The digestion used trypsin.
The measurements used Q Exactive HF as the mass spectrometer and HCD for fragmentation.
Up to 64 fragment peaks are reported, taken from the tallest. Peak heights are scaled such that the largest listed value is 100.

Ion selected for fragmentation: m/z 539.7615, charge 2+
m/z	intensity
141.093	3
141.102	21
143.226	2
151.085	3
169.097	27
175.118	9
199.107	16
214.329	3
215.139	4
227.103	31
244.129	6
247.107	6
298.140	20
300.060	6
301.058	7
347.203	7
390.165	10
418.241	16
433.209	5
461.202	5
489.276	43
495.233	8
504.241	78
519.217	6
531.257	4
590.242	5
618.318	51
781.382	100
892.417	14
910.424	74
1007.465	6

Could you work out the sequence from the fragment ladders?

Precursor m/z 539.7615 at 2+ works out to 1077.508 Da neutral mass.

y series from the C-terminal end, starting value H2O + H+ (19.018):
y1 175.118: +156.100 = R
y3 347.203: +172.085 = perhaps A + T (order unknown)
y4 418.241: +71.038 = A
y5 489.276: +71.035 = A
y6 618.318: +129.042 = E
y7 781.382: +163.064 = Y
y8 910.424: +129.042 = E
y9 1007.465: +97.041 = P
From the last y ion up to MH+: 71.05 = A

Starting from a proton (1.007), the b series reads from the N-terminus:
b2 169.097: +168.090 = perhaps A + P (order unknown)
b3 298.140: +129.043 = E
b4 461.202: +163.062 = Y
b5 590.242: +129.040 = E

So far the sequence reads APEYEAA(172.085 Da)R, with masses in place of the unread parts.

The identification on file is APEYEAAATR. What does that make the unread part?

172.085: AT, 172.085 by calculation
Whole peptide: calculated 1077.509 Da, measured 1077.508.

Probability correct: 99%
Marked peaks:
175.118,y1 +R
347.203,y3 +AT
418.241,y4 +A
489.276,y5 +A
618.318,y6 +E
781.382,y7 +Y
910.424,y8 +E
1007.465,y9 +P
504.241,y9^2
169.097,b2 +AP
298.140,b3 +E
461.202,b4 +Y
590.242,b5 +E
892.417,y8-H2O
495.233,y9-H2O^2
151.085,b2-H2O
141.102,a2
433.209,a4
199.107,int. PE-CO
227.103,int. PE
244.129,int. AAT
390.165,int. PEY